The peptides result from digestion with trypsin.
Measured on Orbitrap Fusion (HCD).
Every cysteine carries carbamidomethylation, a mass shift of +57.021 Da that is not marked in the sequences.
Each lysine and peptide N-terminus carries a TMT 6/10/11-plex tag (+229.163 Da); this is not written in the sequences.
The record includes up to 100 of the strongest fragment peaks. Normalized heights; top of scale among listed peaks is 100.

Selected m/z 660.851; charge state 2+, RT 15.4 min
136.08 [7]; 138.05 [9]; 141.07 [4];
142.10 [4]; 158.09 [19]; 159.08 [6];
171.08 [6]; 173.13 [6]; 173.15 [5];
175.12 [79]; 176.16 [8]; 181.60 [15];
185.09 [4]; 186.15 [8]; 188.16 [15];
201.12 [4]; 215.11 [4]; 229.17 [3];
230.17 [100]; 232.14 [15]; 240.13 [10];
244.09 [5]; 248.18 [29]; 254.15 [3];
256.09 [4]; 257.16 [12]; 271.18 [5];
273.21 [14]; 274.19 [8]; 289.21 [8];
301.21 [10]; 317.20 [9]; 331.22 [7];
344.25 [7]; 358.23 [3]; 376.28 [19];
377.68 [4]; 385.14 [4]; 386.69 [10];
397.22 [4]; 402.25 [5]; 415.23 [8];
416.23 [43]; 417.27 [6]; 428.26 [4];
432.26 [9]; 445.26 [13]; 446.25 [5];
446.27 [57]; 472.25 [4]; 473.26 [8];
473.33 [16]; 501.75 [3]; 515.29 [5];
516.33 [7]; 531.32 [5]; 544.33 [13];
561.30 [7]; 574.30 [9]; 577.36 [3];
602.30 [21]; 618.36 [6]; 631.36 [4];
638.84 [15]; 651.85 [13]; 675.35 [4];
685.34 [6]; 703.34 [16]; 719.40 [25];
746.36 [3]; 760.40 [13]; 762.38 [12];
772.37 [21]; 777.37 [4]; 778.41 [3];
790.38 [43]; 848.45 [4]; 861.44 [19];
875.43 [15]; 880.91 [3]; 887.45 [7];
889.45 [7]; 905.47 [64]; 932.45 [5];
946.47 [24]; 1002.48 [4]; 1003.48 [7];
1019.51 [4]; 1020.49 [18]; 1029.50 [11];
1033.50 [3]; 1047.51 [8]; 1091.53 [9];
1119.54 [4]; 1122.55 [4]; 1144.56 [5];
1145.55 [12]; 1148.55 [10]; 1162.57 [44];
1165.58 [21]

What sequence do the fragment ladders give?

The neutral mass is 1319.687 Da for the 2+ precursor at m/z 660.851.

Reading the y ions from the C-terminus, with water plus a proton (19.018) as the start:
y1 175.12: +156.10 = R
y(n) 446.27: +271.15 = an unresolved gap
y(n) 561.30: +115.03 = D
y(n) 777.37: +216.07 = a gap (could be D + T, or E + S, in either order)
Final y -> MH+: 543.32 = an unresolved gap

b ions in order from the N-terminus, measured from a proton (1.007):
b1 317.20: +316.19 = S with the terminal +229.16
b2 445.26: +128.06 = Q
b3 544.33: +99.07 = V
b4 631.36: +87.03 = S
b5 760.40: +129.04 = E
b6 875.43: +115.03 = D
b7 932.45: +57.02 = G
b8 1033.50: +101.05 = T
Beyond the last b ion, up to the whole peptide (MH+, less water): 269.18 = a gap (could be L/I + R, in either order)

From b 1033.50, y 175.12 and the neutral mass: 113.08 = L/I

Matched to SQVSEDGTLR, 1319.688 Da calc. Telling L from I takes more than these masses.

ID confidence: 0.99
Labelled peaks: 158.09 -> y1-NH3+ | 175.12 -> y1+ | 230.17 -> whole tag | 271.18 -> y2-NH3+ | 289.21 -> a1+ | 317.20 -> b1+ | 417.27 -> a2+ | 428.26 -> y4-H2O+ | 445.26 -> b2+ | 446.27 -> y4+ | 516.33 -> a3+ | 544.33 -> b3+ | 561.30 -> y5+ | 631.36 -> b4+ | 651.85 -> prec-H2O++ | 760.40 -> b5+ | 777.37 -> y7+ | 875.43 -> b6+ | 932.45 -> b7+ | 1033.50 -> b8+